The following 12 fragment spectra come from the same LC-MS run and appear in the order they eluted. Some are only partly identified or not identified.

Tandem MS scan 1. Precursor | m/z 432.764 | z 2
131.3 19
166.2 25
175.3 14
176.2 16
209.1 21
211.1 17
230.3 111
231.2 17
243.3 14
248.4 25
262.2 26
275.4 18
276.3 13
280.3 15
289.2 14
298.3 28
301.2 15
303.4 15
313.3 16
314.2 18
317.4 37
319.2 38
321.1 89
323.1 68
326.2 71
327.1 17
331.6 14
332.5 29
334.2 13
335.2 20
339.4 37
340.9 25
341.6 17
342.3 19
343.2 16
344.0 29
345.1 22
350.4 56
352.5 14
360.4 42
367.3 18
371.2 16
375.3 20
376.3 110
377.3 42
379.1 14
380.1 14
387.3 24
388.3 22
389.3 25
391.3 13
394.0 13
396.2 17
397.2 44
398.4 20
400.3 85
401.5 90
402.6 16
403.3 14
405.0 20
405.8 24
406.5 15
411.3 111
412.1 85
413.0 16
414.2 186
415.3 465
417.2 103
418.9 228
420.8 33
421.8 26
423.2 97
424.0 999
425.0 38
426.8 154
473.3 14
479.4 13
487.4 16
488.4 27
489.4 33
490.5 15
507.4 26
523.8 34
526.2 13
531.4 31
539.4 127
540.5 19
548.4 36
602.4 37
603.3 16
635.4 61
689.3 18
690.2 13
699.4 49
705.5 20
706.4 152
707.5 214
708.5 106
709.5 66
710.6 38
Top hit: unknown

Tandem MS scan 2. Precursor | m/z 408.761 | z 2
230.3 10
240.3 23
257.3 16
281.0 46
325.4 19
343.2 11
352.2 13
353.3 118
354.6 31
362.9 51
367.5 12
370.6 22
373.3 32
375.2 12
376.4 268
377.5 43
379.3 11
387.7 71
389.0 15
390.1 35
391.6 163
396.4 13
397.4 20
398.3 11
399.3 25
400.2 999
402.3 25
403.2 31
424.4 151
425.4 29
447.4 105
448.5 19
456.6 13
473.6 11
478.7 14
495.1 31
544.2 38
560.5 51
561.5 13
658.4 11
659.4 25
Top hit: no reliable match

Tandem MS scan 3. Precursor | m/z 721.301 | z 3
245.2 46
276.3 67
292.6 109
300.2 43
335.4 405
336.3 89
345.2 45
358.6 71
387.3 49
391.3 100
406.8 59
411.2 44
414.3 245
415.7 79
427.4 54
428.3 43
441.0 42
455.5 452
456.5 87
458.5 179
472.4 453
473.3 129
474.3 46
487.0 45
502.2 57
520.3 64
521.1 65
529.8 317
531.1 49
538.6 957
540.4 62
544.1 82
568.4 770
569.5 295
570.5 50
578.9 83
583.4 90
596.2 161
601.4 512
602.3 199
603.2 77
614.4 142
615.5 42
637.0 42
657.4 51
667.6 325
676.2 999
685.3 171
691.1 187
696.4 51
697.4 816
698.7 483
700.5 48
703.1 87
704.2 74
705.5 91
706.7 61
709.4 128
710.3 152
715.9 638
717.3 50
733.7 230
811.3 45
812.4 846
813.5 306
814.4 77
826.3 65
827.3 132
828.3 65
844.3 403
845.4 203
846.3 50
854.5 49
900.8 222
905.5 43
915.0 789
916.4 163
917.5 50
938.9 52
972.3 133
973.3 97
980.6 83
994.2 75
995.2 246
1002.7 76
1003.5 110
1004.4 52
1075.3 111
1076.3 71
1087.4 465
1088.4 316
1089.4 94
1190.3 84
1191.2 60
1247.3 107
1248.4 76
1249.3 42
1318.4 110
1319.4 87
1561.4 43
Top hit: [TMT6plex]-GPALEDC[Carbamidomethyl]DC[Carbamidomethyl]AQDEHC[Carbamidomethyl]R - near certain, 99%
Chemical formula: C81[13C]4H133N26[15N]O33S3
Cleavages seen: 11 of 15
Annotation: 335.4 -> y2; 427.4 -> a3; 455.5 -> b3; 456.5 -> b3 isotope; 458.5 -> y7++; 472.4 -> y3; 473.3 -> y3 isotope; 538.6 -> y8++; 540.4 -> a4; 544.1 -> b8++; 568.4 -> b4; 569.5 -> b4 isotope; 583.4 -> y4-H2O; 596.2 -> y9++; 601.4 -> y4; 602.3 -> y4 isotope; 676.2 -> y10++; 697.4 -> b5; 733.7 -> y11++; 812.4 -> b6; 813.5 -> b6 isotope; 826.3 -> y6-H2O; 827.3 -> y6-NH3; 828.3 -> y6-NH3 isotope; 844.3 -> y6; 845.4 -> y6 isotope; 854.5 -> y13++; 972.3 -> b7; 973.3 -> b7 isotope; 1075.3 -> y8; 1076.3 -> y8 isotope; 1087.4 -> b8; 1088.4 -> b8 isotope; 1190.3 -> y9; 1191.2 -> y9 isotope; 1247.3 -> b9; 1248.4 -> b9 isotope; 1318.4 -> b10; 1319.4 -> b10 isotope

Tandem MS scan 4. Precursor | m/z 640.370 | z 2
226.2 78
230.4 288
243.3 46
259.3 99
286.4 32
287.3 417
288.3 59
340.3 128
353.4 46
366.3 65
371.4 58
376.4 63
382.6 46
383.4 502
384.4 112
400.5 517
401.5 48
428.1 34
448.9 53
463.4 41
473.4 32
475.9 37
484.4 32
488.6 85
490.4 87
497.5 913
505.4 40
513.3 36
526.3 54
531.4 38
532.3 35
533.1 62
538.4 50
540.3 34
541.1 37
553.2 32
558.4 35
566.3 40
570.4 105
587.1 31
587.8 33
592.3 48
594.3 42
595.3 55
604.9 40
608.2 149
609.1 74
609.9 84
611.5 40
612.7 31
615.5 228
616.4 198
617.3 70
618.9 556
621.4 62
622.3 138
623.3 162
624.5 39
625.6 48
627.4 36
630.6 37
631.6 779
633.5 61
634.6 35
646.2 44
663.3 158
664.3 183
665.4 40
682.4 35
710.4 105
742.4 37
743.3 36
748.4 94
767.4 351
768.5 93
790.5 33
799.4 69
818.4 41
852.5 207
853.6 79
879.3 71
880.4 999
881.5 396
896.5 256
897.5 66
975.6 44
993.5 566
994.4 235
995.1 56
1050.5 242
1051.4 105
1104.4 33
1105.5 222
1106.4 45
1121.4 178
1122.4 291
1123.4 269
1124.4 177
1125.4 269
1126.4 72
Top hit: [TMT6plex]-GPPGTAGIPGAR - near certain, 99%
Chemical formula: C53[13C]4H95N16[15N]O16
Cleavages seen: 8 of 11
Annotation: 259.3 -> a1; 287.3 -> b1; 366.3 -> b2-H2O; 400.5 -> y9++ or y4; 463.4 -> b3-H2O; 497.5 -> y11++; 513.3 -> y5; 538.4 -> b4; 553.2 -> y6-NH3; 570.4 -> y6; 621.4 -> b5-H2O; 631.6 -> p-H2O++; 710.4 -> b6; 742.4 -> y8; 767.4 -> b7; 768.5 -> b7 isotope; 799.4 -> y9; 852.5 -> a8; 880.4 -> b8; 881.5 -> b8 isotope; 896.5 -> y10; 897.5 -> y10 isotope; 975.6 -> y11-H2O; 993.5 -> y11; 994.4 -> y11 isotope; 1105.5 -> b11; 1106.4 -> b11 isotope

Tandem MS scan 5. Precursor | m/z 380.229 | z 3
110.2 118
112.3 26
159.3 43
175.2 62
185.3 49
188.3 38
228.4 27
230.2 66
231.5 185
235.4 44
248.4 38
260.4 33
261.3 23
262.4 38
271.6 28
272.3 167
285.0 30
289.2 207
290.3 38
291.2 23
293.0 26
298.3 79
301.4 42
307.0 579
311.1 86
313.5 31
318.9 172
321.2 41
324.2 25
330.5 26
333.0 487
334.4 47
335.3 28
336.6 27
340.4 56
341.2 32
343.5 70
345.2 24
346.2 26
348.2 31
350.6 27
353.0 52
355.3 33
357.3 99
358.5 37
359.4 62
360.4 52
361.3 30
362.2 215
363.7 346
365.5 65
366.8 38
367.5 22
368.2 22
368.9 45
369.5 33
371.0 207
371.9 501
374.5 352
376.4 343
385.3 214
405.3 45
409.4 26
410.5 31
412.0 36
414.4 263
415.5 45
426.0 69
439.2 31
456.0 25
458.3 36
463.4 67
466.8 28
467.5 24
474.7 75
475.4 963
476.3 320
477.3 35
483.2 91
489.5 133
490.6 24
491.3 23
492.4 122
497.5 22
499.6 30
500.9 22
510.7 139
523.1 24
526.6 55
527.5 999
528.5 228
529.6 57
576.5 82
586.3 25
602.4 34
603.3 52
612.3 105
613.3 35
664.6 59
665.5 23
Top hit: [TMT6plex]-ALLHWNR - toss-up, 55%
Annotation: 110.2 -> immonium H; 159.3 -> immonium W; 175.2 -> y1; 289.2 -> y2; 301.4 -> b1; 307.0 -> y4++; 333.0 -> b4++; 363.7 -> y5++; 374.5 -> p-H2O+++; 414.4 -> b2; 415.5 -> b2 isotope; 475.4 -> y3; 476.3 -> y3 isotope; 483.2 -> b6++; 527.5 -> b3; 528.5 -> b3 isotope; 612.3 -> y4; 613.3 -> y4 isotope; 664.6 -> b4; 665.5 -> b4 isotope

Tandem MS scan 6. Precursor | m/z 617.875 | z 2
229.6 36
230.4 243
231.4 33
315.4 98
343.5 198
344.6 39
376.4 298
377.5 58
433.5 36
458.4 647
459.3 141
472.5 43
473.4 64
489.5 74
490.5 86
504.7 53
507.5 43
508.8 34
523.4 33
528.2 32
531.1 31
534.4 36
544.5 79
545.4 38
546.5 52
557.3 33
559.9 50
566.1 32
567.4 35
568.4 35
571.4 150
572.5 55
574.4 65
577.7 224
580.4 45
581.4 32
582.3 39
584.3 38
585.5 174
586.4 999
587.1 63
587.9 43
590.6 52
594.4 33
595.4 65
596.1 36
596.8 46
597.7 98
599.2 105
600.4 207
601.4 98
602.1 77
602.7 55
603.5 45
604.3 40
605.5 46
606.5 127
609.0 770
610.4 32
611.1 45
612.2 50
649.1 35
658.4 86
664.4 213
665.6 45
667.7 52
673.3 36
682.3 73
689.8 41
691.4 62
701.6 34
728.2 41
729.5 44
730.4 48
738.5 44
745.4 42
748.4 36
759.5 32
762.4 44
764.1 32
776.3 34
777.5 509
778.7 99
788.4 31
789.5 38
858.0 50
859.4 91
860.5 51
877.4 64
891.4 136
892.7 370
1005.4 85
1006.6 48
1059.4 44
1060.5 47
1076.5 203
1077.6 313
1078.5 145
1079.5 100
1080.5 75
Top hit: [TMT6plex]-LDLSSNK[TMT6plex] - very likely, 85%
Chemical formula: C48[13C]8H97N11[15N]2O17
Cleavages seen: 6 of 6
Annotation: 315.4 -> a1; 343.5 -> b1; 376.4 -> y1; 377.5 -> y1 isotope; 458.4 -> b2; 459.3 -> b2 isotope; 472.5 -> y2-H2O; 473.4 -> y2-NH3; 490.5 -> y2; 571.4 -> b3; 572.5 -> b3 isotope; 577.7 -> y3; 609.0 -> p-H2O++; 658.4 -> b4; 664.4 -> y4; 665.6 -> y4 isotope; 745.4 -> b5; 777.5 -> y5; 778.7 -> y5 isotope; 859.4 -> b6; 860.5 -> b6 isotope; 892.7 -> y6

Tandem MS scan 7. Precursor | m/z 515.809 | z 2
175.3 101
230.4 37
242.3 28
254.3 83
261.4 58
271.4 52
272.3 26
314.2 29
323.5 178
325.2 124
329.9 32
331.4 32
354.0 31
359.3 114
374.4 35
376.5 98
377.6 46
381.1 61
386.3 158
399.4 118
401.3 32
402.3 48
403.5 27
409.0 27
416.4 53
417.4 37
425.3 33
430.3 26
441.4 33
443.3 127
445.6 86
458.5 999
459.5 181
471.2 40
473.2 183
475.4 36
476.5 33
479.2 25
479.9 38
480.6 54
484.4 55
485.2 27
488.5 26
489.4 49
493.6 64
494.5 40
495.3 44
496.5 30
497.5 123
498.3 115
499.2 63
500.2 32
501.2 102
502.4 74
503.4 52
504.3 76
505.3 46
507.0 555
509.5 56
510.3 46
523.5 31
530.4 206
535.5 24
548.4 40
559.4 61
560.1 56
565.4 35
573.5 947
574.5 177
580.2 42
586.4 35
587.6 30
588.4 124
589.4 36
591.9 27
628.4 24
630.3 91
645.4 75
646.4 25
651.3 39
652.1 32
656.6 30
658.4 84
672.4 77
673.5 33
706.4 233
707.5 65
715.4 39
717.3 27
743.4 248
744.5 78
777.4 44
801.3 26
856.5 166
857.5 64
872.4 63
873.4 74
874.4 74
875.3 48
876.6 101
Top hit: [TMT6plex]-EVDGLLR - long shot, 25%
Annotation: 175.3 -> y1; 359.3 -> b1; 401.3 -> y3; 458.5 -> y4 or b2; 507.0 -> p-H2O++; 573.5 -> y5 or b3; 630.3 -> b4; 743.4 -> b5; 744.5 -> b5 isotope; 856.5 -> b6; 857.5 -> b6 isotope

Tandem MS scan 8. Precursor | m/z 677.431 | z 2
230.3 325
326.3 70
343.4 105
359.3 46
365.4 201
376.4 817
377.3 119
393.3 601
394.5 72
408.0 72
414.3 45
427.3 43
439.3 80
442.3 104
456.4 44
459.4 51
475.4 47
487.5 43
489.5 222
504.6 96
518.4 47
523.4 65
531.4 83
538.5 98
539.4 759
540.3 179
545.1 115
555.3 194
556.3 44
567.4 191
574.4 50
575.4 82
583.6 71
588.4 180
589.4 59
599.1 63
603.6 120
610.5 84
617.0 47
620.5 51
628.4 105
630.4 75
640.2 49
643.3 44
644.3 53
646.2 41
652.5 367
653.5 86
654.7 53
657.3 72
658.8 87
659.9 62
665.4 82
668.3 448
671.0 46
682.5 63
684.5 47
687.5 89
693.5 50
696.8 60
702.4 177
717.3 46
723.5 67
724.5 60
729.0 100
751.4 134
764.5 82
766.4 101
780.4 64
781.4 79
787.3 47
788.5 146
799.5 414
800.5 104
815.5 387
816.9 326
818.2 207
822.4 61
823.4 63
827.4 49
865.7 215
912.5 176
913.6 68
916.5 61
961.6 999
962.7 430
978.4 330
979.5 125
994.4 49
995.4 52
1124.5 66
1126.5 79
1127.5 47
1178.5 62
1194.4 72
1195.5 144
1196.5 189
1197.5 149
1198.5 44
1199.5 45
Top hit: [TMT6plex]-YPLYVLK[TMT6plex] - toss-up, 40%
Annotation: 359.3 -> y1-NH3; 365.4 -> a1; 376.4 -> y1; 377.3 -> y1 isotope; 393.3 -> b1; 394.5 -> b1 isotope; 489.5 -> y2; 575.4 -> a3; 588.4 -> y3; 589.4 -> y3 isotope; 603.6 -> b3; 668.3 -> p-H2O++; 751.4 -> y4; 766.4 -> b4; 865.7 -> b5; 961.6 -> y6; 962.7 -> y6 isotope

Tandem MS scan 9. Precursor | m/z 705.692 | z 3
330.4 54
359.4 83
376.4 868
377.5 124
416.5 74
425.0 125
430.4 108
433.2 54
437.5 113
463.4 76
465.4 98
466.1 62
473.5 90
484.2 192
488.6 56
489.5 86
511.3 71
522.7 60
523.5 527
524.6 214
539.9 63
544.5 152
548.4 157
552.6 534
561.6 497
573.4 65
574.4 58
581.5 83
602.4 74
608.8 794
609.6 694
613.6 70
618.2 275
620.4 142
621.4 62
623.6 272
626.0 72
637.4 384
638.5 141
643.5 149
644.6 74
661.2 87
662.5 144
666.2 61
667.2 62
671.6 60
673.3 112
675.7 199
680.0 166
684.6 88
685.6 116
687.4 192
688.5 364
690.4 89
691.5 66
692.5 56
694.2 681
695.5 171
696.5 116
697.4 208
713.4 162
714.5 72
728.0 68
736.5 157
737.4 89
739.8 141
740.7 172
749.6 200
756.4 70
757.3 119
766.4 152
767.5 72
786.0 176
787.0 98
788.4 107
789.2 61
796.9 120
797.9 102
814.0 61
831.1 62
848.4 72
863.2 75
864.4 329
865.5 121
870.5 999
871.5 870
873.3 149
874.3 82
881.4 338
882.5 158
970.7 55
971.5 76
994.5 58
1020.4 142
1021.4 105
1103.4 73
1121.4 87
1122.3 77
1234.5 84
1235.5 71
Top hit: [TMT6plex]-EAPWC[Carbamidomethyl]FTLDENFK[TMT6plex] - near certain, 99%
Chemical formula: C92[13C]8H145N19[15N]2O27S
Cleavages seen: 10 of 12
Annotation: 359.4 -> b1 or y1-NH3; 376.4 -> y1; 377.5 -> y1 isotope; 430.4 -> b2; 523.5 -> y2; 524.6 -> y2 isotope; 548.4 -> y7++; 552.6 -> b7-H2O++; 561.6 -> b7++; 608.8 -> b8-H2O++; 618.2 -> b8++; 620.4 -> y3-NH3; 621.4 -> y3-NH3 isotope; 637.4 -> y3; 638.5 -> y3 isotope; 675.7 -> b9++; 713.4 -> b4; 714.5 -> b4 isotope; 766.4 -> y4; 767.5 -> y4 isotope; 796.9 -> b11++; 870.5 -> b12++; 873.3 -> b5; 874.3 -> b5 isotope; 881.4 -> y5; 882.5 -> y5 isotope; 1020.4 -> b6; 1021.4 -> b6 isotope; 1234.5 -> b8; 1235.5 -> b8 isotope

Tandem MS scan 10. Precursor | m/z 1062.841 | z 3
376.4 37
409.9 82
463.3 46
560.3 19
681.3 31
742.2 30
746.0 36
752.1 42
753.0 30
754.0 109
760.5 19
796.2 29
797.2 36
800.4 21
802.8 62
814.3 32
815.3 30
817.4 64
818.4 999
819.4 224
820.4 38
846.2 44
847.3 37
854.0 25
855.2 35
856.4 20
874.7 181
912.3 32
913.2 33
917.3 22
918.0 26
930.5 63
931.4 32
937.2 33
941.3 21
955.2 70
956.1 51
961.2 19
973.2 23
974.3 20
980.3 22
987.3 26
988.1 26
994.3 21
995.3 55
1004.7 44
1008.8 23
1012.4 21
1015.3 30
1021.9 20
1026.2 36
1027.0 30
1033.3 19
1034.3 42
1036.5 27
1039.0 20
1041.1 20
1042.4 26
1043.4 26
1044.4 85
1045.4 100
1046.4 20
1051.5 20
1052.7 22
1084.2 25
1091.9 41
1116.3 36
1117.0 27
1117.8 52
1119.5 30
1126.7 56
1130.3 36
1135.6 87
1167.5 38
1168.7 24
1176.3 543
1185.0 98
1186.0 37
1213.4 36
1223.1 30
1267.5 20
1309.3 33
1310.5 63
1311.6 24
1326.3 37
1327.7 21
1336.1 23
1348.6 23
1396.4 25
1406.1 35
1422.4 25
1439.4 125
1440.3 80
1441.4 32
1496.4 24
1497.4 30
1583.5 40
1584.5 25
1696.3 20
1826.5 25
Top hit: no reliable match

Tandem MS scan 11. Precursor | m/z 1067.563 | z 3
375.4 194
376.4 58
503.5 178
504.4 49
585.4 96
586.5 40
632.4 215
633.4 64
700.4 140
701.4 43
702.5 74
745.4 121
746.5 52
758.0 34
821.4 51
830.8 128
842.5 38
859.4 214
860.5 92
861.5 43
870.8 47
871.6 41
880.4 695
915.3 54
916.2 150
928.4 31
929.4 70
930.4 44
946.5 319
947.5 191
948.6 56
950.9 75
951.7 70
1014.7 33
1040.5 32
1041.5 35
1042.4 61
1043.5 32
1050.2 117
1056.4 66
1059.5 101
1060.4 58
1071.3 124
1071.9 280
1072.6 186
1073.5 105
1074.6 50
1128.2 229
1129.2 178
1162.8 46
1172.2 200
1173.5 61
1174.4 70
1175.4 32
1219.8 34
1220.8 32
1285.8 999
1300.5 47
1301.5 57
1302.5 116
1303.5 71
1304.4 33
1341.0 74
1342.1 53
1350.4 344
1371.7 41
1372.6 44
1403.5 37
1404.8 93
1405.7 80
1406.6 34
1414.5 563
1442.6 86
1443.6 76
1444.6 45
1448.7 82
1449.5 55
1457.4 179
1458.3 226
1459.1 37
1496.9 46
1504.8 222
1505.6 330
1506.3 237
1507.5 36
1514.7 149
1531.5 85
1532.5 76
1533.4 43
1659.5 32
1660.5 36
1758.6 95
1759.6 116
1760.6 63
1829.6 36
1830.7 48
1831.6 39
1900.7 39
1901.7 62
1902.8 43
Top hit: [TMT6plex]-LLEDPM[Oxidation]ETQTQQVAAQLLSNLEQSLR - near certain, 99%
Chemical formula: C133[13C]4H231N36[15N]O48S
Cleavages seen: 15 of 25
Annotation: 375.4 -> y3; 376.4 -> y3 isotope; 503.5 -> y4; 504.4 -> y4 isotope; 585.4 -> b3; 586.5 -> b3 isotope; 632.4 -> y5; 633.4 -> y5 isotope; 700.4 -> b4; 701.4 -> b4 isotope; 745.4 -> y6; 746.5 -> y6 isotope; 842.5 -> y7-NH3; 859.4 -> y7; 860.5 -> y7 isotope; 880.4 -> b13++; 928.4 -> y8-H2O; 946.5 -> y8; 947.5 -> y8 isotope; 950.9 -> b15++; 1041.5 -> y9-H2O; 1059.5 -> y9; 1060.4 -> y9 isotope; 1071.9 -> b17++; 1128.2 -> b18++; 1302.5 -> b9; 1303.5 -> b9 isotope; 1371.7 -> y12; 1372.6 -> y12 isotope; 1404.8 -> b23-H2O++; 1442.6 -> y13; 1443.6 -> y13 isotope; 1448.7 -> b24-H2O++ or b24-NH3++; 1457.4 -> b24++; 1504.8 -> b25-H2O++; 1514.7 -> b11-NH3; 1531.5 -> b11; 1532.5 -> b11 isotope

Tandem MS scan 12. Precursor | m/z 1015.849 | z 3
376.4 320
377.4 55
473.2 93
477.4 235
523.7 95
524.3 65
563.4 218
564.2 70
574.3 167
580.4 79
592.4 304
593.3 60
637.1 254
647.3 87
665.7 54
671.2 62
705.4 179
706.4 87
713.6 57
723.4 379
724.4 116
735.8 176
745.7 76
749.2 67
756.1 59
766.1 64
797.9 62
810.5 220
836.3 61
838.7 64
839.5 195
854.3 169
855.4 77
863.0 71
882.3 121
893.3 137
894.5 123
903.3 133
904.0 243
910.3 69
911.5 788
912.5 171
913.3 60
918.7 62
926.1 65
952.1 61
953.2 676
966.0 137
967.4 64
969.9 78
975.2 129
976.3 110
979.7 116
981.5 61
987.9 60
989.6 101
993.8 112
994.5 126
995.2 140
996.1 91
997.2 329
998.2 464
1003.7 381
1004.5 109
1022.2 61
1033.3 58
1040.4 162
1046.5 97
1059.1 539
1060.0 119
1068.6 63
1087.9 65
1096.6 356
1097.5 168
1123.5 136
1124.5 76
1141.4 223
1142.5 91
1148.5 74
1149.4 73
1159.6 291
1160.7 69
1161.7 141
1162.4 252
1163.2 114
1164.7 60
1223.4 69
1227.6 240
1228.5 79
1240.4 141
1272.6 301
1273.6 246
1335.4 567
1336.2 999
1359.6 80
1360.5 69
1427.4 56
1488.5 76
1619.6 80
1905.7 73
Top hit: [TMT6plex]-YGLPDSLAILSEMGEVTEGMMDTK[TMT6plex] - near certain, 99%
Chemical formula: C126[13C]8H219N27[15N]2O44S3
Cleavages seen: 14 of 23
Annotation: 376.4 -> y1; 377.4 -> y1 isotope; 477.4 -> y2; 563.4 -> b3; 564.2 -> b3 isotope; 574.3 -> y3-H2O; 592.4 -> y3; 593.3 -> y3 isotope; 637.1 -> b10++; 705.4 -> y4-H2O; 723.4 -> y4; 724.4 -> y4 isotope; 810.5 -> b13++; 904.0 -> b15++; 911.5 -> y6; 912.5 -> y6 isotope; 953.2 -> b16++; 994.5 -> b17-H2O++; 1003.7 -> b17++; 1040.4 -> y7; 1046.5 -> b8; 1059.1 -> b18-H2O++; 1096.6 -> b19++; 1123.5 -> y8-H2O; 1159.6 -> b9; 1160.7 -> b9 isotope; 1162.4 -> b20++; 1227.6 -> b21++; 1272.6 -> b10; 1273.6 -> b10 isotope; 1335.4 -> b23++

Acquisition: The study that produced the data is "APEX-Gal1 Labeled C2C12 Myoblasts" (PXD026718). organism=Mus musculus. The sample: strain: C2C12; material: myoblast cells; treatment: APEX-galectin-1 proximity labeling; extract: streptavidin enrichment of biotinylated proteins. Digestion protease: trypsin. Spectra were recorded on Orbitrap Fusion using CID fragmentation. The fragment scans are low resolution (about ±0.5 m/z).